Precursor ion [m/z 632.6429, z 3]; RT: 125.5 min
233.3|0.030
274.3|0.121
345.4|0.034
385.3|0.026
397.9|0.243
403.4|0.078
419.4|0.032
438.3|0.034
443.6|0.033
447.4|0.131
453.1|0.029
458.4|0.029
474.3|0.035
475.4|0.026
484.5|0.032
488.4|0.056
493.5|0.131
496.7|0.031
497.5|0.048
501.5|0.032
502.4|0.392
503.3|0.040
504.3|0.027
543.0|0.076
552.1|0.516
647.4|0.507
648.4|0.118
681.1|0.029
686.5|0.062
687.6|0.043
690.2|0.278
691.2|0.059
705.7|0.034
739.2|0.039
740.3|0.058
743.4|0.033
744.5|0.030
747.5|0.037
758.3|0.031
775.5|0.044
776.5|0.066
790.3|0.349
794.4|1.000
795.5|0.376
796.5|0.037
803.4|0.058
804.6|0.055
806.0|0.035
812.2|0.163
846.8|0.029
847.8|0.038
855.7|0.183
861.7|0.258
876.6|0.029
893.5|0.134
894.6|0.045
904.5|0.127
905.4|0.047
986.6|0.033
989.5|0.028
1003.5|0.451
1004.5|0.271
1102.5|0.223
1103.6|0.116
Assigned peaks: 274.3 y2+, 385.3 y3-H2O+, 397.9 y6++, 419.4 b4+, 447.4 y7++, 493.5 b9-H2O++ or y12+++, 496.7 y8++, 502.4 b9++, 552.1 b10++, 647.4 y5+, 648.4 y5+ 13C, 690.2 b12++, 775.5 b7+, 790.3 y13++, 794.4 y6+, 795.5 y6+ 13C, 812.2 b14++, 855.7 y14++, 861.7 b15++, 893.5 y7+, 894.6 y7+ 13C, 904.5 b8+, 905.4 b8+ 13C, 1003.5 b9+, 1004.5 b9+ 13C, 1102.5 b10+, 1103.6 b10+ 13C
Call: DAMTDKIEVVFEDEVR
Estimated confidence: very strong
Other contenders: none close
Modifications: none
Formula: C81H130N20O30S
Mass error: +4.5 ppm
Share of listed intensity explained: 81%
Bond coverage: 11 of 15
From protein: Uncharacterized protein (Bd1320, Q6MND8)
Position in protein: 124-139

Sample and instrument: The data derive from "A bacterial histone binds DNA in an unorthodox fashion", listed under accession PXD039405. Sample details: organism: Bdellovibrio bacteriovorus; material: cells; extract: sucrose gradient top fraction (soluble cytosolic proteins); method: LTQ Orbitrap Velos, CID, 120 min stepped gradient. Proteolytic enzyme: trypsin. Fragmentation type: CID. Low-resolution MS/MS; allow 0.5 m/z on fragment masses.